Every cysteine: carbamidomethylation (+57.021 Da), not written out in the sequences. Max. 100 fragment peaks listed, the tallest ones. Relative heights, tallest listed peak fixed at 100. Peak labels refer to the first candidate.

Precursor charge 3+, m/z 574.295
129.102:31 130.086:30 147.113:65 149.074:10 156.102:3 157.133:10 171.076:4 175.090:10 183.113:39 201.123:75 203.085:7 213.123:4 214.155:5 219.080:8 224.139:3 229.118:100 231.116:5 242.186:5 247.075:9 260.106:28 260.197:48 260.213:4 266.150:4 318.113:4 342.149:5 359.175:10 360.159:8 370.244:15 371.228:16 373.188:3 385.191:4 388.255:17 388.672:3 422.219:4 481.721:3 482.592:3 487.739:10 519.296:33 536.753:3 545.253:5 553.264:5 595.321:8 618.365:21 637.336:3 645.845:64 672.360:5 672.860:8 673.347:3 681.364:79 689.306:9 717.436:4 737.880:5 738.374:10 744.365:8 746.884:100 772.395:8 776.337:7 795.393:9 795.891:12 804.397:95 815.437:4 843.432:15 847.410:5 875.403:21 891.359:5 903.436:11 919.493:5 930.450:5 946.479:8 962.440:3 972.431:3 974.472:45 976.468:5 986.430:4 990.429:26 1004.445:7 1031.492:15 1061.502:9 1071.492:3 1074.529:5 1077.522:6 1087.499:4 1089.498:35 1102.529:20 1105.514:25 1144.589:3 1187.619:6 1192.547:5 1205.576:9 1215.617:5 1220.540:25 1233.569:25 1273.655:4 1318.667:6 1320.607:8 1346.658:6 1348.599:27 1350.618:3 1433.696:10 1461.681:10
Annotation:
129.102 → y1-H2O
130.086 → y1-NH3
147.113 → y1
175.090 → internal MA-CO
201.123 → a2
203.085 → internal MA
219.080 → internal DM-CO
229.118 → b2
231.116 → internal VM
242.186 → y2-H2O
247.075 → internal DM
260.106 → internal MQ
260.197 → y2
318.113 → internal DMA
342.149 → b3-H2O
359.175 → internal VMQ
360.159 → b3
370.244 → y3-H2O
371.228 → y3-NH3
373.188 → internal MQI
388.255 → y3
519.296 → y4
595.321 → y10(2+)
618.365 → y5
637.336 → y11-NH3(2+)
645.845 → y11(2+)
672.360 → y12-H2O(2+)
672.860 → y12-H2O(2+) 13C
681.364 → y12(2+)
717.436 → y6
737.880 → y13-H2O(2+)
738.374 → y13-NH3(2+)
746.884 → y13(2+)
795.393 → y14-H2O(2+)
795.891 → y14-NH3(2+)
804.397 → y14(2+)
919.493 → y8
986.430 → b9-H2O
1004.445 → b9
1273.655 → y11-NH3
1433.696 → a13
1461.681 → b13
Candidates, best first: {"LDMATNRDSVVMQIK": 0.99}
Mods: none | Molecular formula: C71H125N21O24S2 | Monoisotopic mass: 1719.8648 Da | Share of listed intensity explained: 64% | Bond coverage: 12 of 14 | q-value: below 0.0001 | Species: Trichoplusia ni | Precursor neutral mass: 1719.863 Da

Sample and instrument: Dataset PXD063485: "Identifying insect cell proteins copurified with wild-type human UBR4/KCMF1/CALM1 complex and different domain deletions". The sample derives from Trichoplusia ni. Experimental condition: strain: High Five cells; material: purified recombinant human UBR4/KCMF1/CALM1 complex with copurified insect proteins; extract: HisTrap affinity and size-exclusion purification. The peptides come from proteins digested with trypsin. Fragmentation was carried out by HCD, with Orbitrap Exploris 480 as the instrument.